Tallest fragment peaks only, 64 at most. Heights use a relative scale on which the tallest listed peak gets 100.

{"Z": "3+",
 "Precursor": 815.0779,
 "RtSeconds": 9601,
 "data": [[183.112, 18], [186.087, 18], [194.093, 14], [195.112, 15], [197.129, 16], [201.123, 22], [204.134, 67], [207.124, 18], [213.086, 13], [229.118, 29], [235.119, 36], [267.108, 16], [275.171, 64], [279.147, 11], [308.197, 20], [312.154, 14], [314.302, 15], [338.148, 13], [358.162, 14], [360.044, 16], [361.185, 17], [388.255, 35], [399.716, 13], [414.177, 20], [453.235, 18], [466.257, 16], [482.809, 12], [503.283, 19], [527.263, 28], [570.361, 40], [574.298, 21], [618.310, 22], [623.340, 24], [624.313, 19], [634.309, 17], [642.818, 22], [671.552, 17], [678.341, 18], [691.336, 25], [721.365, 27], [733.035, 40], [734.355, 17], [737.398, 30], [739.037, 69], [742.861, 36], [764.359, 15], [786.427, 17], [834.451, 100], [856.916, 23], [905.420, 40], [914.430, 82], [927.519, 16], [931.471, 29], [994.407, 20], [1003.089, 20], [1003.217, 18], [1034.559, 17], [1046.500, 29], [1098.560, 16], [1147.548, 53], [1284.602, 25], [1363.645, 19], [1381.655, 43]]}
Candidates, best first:
#1 LDPPLHEFLPHTDAEIDDLAGK | very strong
Modifications: none | Formula: C110H167N27O36 | Theoretical neutral mass: 2442.2067 Da | Error: +2.1 ppm | Intensity explained: 46% | Bonds covered: 12 of 21 | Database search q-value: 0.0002 | Protein: Pyruvate, phosphate dikinase (ppd, Q8KBV0) | Residues: 663-684 | Precursor neutral mass: 2442.212 Da | Cleavage: one end was not made by the enzyme
Ions assigned:
a2: 201.123
y2: 204.134
b2: 229.118
y3: 275.171
internal PPL: 308.197
internal EID: 358.162
y4: 388.255
internal HEF: 414.177
y5: 503.283
internal LHEF: 527.263
internal PPLHE: 574.298
y6: 618.310
internal PLHEF: 624.313
y13^2: 691.336
internal PPLHEF: 721.365
internal PLHEFL: 737.398
y20^3: 739.037
b15^2: 856.916
y9: 931.471
y10: 1046.500
y11: 1147.548
y12: 1284.602
y13-H2O: 1363.645
y13: 1381.655

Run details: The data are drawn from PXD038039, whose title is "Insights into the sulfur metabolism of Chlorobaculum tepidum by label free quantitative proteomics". organism=Chlorobaculum tepidum TLS. The sample: material: whole cell lysate; time: 40 hours post incubation. The digesting enzyme was trypsin. The fragments were produced by HCD.